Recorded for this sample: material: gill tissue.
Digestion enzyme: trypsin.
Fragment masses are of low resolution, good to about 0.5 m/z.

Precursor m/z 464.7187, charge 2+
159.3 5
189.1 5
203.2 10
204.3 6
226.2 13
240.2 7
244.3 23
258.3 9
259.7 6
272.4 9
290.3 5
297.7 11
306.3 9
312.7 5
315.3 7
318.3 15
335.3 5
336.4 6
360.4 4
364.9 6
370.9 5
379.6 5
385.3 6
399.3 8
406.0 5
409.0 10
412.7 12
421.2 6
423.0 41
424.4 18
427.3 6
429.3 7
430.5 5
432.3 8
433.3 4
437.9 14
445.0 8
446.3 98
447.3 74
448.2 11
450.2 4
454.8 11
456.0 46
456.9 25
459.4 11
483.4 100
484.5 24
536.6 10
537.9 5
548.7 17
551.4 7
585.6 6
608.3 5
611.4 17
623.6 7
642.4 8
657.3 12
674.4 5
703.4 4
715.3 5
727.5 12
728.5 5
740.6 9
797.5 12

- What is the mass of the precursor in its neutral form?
  Mass (neutral) 927.423 Da, computed as (m/z − 1.00728) × 2.

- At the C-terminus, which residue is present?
  Arginine (R).

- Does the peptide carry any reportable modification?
  No modifications to list.

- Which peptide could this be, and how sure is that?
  {"MGEQPNPR": "probable, 95%"}

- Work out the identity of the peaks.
  483.4 y4
446.3 b4
456.0 precursor-H2O++
484.5 y4 M+1
611.4 y5
318.3 b3
657.3 b6
797.5 y7
272.4 y2
740.6 y6
306.3 y5++
399.3 y7++
429.3 b4-NH3
290.3 a3
370.9 y6++
189.1 b2